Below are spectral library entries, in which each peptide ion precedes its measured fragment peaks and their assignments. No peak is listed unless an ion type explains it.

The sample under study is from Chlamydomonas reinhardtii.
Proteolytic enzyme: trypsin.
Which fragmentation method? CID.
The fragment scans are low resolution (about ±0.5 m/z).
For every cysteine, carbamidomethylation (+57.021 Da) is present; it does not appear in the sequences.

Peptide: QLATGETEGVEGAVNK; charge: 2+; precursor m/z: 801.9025
360.2 3 y3
397.2 4 b4-NH3
488.2 8 y5
583.2 5 b6-NH3
599.3 7 y6-H2O
617.3 16 y6
618.3 4 y6 M+1
681.4 5 y14++
773.4 16 y8
793.1 100 parent-H2O++
902.4 9 y9
903.6 4 y9 M+1
969.4 6 b10-NH3
1003.5 17 y10
1004.5 9 y10 M+1
1132.5 5 y11
1189.6 13 y12
1190.5 10 y12 M+1
1290.6 11 y13
1291.6 8 y13 M+1
1361.7 10 y14
1362.7 7 y14 M+1
Match confidence: confident, 99%